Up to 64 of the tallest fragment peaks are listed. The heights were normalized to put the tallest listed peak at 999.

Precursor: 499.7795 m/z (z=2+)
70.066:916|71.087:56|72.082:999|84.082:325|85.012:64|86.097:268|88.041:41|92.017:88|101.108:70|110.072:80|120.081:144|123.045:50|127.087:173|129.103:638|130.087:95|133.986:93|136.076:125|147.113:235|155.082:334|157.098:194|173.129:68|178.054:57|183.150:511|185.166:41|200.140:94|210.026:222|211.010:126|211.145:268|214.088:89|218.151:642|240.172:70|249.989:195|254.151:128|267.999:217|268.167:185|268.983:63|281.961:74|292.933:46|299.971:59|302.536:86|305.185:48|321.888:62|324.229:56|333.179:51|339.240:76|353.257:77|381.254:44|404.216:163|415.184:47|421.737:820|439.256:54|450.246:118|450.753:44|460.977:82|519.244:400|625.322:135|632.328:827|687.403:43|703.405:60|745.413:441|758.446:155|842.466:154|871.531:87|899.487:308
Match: VGPLLDADAK
Conf.: near certain, 99%
Molecular formula: C44H75N11O15; Monoisotopic mass: 997.5444 Da; Precursor error: +0.0 ppm; Matched intensity: 77%; Bonds covered: 9 of 9; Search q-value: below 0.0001; Measured neutral mass: 997.544 Da
Identified fragments:
| m/z | ion |
|---|---|
| 72.08 | V immonium |
| 70.07 | P immonium |
| 632.33 | y6 |
| 421.74 | y8 2+ |
| 218.15 | y2 |
| 129.10 | a2 |
| 183.15 | int PL-CO |
| 745.41 | y7 |
| 519.24 | y5 |
| 155.08 | int GP |
| 84.08 | K-NH3 immonium |
| 899.49 | y9 |
| 86.10 | L/I immonium |
| 211.15 | int PL |
| 147.11 | y1 |
| 157.10 | b2 |
| 268.17 | int GPL |
| 127.09 | int GP-CO |
| 404.22 | y4 |
| 842.47 | y8 |
| 625.32 | int PLLDAD |
| 254.15 | b3 |
| 450.25 | y9 2+ |
| 130.09 | y1-NH3 |
| 200.14 | y2-H2O |
| 101.11 | K immonium |
| 324.23 | int PLL |
| 439.26 | int PLLD |
| 333.18 | y3 |
| 415.18 | int LDAD |
| 381.25 | int GPLL |
| 88.04 | D immonium |

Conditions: Cleavage enzyme: trypsin. Data were collected on Q Exactive.